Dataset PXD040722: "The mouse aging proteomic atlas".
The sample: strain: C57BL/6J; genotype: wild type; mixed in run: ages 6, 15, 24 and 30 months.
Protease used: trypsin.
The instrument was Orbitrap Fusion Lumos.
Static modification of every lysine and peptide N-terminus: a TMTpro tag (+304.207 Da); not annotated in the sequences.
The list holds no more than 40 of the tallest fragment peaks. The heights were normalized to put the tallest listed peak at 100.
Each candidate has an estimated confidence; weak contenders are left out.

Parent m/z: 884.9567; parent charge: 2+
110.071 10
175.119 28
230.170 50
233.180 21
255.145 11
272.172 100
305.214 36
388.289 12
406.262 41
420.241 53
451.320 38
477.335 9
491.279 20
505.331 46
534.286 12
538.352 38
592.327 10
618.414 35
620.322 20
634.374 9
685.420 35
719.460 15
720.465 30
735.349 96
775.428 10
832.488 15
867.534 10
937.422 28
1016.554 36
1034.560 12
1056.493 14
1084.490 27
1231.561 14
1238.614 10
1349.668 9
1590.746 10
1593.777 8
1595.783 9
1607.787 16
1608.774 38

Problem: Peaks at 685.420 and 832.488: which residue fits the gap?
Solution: The gap equals 147.068 and corresponds to phenylalanine (F), which has a residue mass of 147.068.

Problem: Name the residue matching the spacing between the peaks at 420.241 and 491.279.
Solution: The residue mass of alanine (A) is 71.037, which matches the gap of 71.038.

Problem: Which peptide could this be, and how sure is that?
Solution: DAEDW(ox)FFSK
Certainty: 0.90

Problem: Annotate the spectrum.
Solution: 305.214 = whole tag, 420.241 = b(1)+, 451.320 = y(1)+, 491.279 = b(2)+, 538.352 = y(2)+, 592.327 = a(3)+, 620.322 = b(3)+, 685.420 = y(3)+, 735.349 = b(4)+, 832.488 = y(4)+, 937.422 = b(5)+, 1016.554 = y(5)-H2O+, 1034.560 = y(5)+, 1056.493 = a(6)+, 1084.490 = b(6)+, 1231.561 = b(7)+, 1349.668 = y(8)+

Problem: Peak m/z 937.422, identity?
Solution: The ion at m/z 937.422 is b(5)+, corresponding to the first 5 residues (DAEDW), charge 1+.